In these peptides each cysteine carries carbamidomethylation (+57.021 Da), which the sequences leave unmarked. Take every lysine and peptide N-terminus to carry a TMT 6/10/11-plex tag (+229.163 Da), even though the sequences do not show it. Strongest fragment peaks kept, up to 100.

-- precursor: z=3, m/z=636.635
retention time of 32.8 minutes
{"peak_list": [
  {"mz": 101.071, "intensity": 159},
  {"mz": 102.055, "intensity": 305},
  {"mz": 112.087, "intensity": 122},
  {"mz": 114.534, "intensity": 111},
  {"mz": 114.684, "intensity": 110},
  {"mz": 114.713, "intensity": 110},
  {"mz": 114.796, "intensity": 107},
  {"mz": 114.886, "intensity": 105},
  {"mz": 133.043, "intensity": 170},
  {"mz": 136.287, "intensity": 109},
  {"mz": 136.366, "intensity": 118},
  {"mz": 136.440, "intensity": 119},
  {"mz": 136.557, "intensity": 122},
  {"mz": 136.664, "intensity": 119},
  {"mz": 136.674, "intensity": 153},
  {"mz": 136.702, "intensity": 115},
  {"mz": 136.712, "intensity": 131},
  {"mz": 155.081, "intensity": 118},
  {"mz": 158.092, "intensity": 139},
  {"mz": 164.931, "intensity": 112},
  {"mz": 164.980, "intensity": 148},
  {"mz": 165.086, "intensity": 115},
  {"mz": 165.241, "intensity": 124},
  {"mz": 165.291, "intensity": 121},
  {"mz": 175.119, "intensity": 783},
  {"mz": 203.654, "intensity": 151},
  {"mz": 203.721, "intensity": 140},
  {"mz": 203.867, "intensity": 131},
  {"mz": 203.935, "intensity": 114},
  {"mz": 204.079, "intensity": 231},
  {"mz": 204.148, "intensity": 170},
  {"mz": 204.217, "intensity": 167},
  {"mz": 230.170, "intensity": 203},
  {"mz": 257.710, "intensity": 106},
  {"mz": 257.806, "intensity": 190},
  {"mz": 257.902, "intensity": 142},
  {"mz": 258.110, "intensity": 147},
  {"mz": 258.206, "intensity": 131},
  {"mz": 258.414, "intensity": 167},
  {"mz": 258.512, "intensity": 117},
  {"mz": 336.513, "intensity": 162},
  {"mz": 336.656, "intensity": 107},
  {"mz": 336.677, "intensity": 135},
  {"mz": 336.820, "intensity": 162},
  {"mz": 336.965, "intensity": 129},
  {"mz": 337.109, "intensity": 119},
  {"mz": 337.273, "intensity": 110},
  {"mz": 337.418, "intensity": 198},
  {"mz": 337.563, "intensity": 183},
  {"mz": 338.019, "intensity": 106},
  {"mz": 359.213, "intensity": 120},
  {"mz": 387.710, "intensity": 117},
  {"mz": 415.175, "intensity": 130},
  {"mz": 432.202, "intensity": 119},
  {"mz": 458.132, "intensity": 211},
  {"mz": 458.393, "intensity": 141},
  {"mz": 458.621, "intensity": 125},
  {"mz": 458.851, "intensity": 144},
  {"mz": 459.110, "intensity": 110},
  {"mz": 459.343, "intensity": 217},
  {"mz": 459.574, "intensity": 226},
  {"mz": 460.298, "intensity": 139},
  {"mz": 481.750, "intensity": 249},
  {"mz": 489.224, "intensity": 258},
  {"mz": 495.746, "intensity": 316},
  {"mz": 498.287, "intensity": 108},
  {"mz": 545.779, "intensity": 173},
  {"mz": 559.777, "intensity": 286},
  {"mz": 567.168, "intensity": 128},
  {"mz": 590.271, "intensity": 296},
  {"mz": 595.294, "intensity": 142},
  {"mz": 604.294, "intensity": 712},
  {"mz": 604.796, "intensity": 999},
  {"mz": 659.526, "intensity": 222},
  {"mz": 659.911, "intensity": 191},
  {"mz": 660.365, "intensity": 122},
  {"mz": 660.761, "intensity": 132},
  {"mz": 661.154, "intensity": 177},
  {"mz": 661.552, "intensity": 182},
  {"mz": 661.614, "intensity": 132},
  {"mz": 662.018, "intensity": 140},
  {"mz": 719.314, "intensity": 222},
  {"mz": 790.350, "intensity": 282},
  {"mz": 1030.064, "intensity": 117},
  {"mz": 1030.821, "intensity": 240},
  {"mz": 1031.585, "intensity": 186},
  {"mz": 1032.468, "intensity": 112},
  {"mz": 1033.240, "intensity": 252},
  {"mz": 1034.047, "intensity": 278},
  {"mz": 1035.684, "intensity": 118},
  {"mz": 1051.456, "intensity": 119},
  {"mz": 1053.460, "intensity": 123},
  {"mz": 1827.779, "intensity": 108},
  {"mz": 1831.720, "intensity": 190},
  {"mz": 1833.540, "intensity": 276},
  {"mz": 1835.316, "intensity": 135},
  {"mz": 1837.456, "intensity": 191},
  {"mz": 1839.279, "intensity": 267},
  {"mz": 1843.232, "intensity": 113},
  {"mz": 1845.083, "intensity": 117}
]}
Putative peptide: REVCSEQAETGPCR (0.99)
Modifications: only the fixed ones
Elemental formula: C72[13C]4H127N24[15N]O28S2
Share of listed intensity explained: 23%
Cleavages seen: 8 of 13
Source protein: Amyloid-beta precursor protein (App, P12023)
Measured neutral mass: 1906.883 Da
Specificity: one end was not made by the enzyme
Residues the ladder does not order: R1-C4, S5-E6, P12-C13
Fragment annotation: 175.119 [y1]; 432.202 [y3]; 489.224 [y4]; 590.271 [y5]; 719.314 [y6]; 790.350 [y7]; 387.710 [b4²⁺]; 495.746 [b6²⁺]; 559.777 [b7²⁺]; 595.294 [b8²⁺]; 158.092 [y1-NH3]; 415.175 [y3-NH3]; 498.287 [b2-NH3]; 101.071 [Imm-Q]; 102.055 [Imm-E]; 112.087 [Imm-R-NH3]; 133.043 [Imm-C(cam)]; 230.170 [intact tag]

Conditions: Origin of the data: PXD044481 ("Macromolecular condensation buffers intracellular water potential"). The sample under study is from Mus musculus. Sample conditions: material: primary lung fibroblasts; tmt channels: control, hypoosmotic, hyperosmotic, low temperature, high temperature (duplicates) mixed in one run. Peptides were generated by digestion with trypsin. The instrument was Q Exactive, and the fragmentation method was HCD.